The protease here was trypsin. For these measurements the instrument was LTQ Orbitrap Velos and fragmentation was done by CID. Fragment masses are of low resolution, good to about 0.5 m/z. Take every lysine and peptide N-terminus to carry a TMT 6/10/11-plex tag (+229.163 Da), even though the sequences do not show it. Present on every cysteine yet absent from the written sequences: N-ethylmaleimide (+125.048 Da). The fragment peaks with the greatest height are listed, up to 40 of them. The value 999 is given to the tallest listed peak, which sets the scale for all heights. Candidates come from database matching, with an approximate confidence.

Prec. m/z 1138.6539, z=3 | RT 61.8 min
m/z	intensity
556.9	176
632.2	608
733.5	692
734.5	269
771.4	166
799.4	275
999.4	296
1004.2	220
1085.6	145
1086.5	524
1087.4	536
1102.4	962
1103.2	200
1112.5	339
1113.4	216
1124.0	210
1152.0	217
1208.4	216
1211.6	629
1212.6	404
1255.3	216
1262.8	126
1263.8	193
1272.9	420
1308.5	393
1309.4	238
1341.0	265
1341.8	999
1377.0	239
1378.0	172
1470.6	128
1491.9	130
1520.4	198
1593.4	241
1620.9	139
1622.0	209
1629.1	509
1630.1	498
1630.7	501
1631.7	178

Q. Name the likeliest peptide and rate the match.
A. GCFHAEIVPVTTTVLNDKGDKK (confidence 99%)

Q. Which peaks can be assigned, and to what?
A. {"556.9": "b7²⁺", "632.2": "y5²⁺", "733.5": "y2", "734.5": "y2 iso1", "771.4": "a4", "799.4": "b4", "999.4": "b6", "1004.2": "y12²⁺", "1102.4": "y14²⁺", "1112.5": "b7", "1113.4": "b7 iso1", "1152.0": "y15²⁺", "1208.4": "y16²⁺", "1211.6": "b8", "1212.6": "b8 iso1", "1255.3": "b18²⁺", "1262.8": "y5", "1263.8": "y17-H2O²⁺", "1272.9": "y17²⁺", "1308.5": "y18²⁺", "1341.0": "b20²⁺", "1377.0": "y19²⁺", "1491.9": "y7"}

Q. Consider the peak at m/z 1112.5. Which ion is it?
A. Identity of m/z 1112.5: b7 - the first 7 residues (GCFHAEI), charge 1+.

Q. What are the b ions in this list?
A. b4, b6, b7, b8, b18 and b20.

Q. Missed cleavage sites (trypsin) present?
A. 2 in total, after K18 and K21.